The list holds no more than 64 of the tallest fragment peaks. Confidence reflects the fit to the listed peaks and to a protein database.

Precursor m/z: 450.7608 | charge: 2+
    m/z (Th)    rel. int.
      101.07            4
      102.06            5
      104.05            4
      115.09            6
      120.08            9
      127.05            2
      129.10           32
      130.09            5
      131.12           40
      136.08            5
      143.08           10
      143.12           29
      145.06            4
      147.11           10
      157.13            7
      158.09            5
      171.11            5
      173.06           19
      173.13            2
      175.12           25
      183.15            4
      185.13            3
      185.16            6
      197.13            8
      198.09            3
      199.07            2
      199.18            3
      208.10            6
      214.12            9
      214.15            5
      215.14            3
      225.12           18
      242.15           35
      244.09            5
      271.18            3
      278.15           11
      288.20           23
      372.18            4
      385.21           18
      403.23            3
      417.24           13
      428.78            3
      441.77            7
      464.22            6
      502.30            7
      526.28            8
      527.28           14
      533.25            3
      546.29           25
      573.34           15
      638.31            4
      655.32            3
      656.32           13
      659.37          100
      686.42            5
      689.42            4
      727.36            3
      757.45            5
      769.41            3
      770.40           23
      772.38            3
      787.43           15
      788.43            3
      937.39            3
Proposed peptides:
#1 LQLEELR [near certain]
Mods: none | Elemental formula: C39H69N11O13 | Theoretical neutral mass: 899.5076 Da | Cleavages seen: 6 of 6 | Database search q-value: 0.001
Peak identities:
101.07 → imm. Q
102.06 → imm. E
158.09 → y1-NH3
175.12 → y1
214.15 → a2
225.12 → b2-NH3
242.15 → b2
271.18 → y2-NH3
288.20 → y2
372.18 → int LEE
385.21 → y6-H2O 2+
417.24 → y3
546.29 → y4
659.37 → y5
769.41 → y6-H2O
770.40 → y6-NH3
787.43 → y6

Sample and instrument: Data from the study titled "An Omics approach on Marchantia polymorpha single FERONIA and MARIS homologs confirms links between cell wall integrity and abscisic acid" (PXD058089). Sample organism: Marchantia polymorpha. Experimental condition: run type: fraction series; material: thallus with rhizoids; pooled conditions: Tak-1, Tak-2, Mpfer-1, Mpmri-1; extract: strong cation exchange fractionation; fraction: SCX fraction 7. The digestion used trypsin. Instrument: Q Exactive Plus, HCD.